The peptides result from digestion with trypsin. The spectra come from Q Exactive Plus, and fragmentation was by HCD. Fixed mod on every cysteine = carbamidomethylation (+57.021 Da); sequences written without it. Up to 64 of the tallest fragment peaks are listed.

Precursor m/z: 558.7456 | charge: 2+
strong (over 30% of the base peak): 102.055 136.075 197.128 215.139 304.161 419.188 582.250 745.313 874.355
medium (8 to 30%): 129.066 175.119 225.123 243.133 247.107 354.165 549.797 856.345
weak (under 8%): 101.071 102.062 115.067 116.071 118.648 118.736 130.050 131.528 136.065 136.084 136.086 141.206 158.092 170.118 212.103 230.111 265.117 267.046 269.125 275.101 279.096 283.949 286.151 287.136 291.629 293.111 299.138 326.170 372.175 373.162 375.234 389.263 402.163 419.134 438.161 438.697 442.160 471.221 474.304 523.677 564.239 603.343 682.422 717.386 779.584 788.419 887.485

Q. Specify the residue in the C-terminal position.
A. R (arginine).

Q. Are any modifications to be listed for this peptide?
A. No.

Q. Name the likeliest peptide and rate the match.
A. EIEYYDER
Match confidence: confident, 99%

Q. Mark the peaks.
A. 175.12 y1 | 304.16 y2 | 419.19 y3 | 582.25 y4 | 291.63 y4^2+ | 745.31 y5 | 373.16 y5^2+ | 874.36 y6 | 243.13 b2 | 372.18 b3 | 158.09 y1-17 | 286.15 y2-18 | 287.14 y2-17 | 402.16 y3-17 | 564.24 y4-18 | 856.35 y6-18 | 225.12 b2-18 | 354.17 b3-18 | 102.06 a1 | 215.14 a2 | 265.12 internal EY-28 | 275.10 internal EY-18 | 279.10 internal YD | 293.11 internal EY | 442.16 internal YYD | 136.08 immonium Y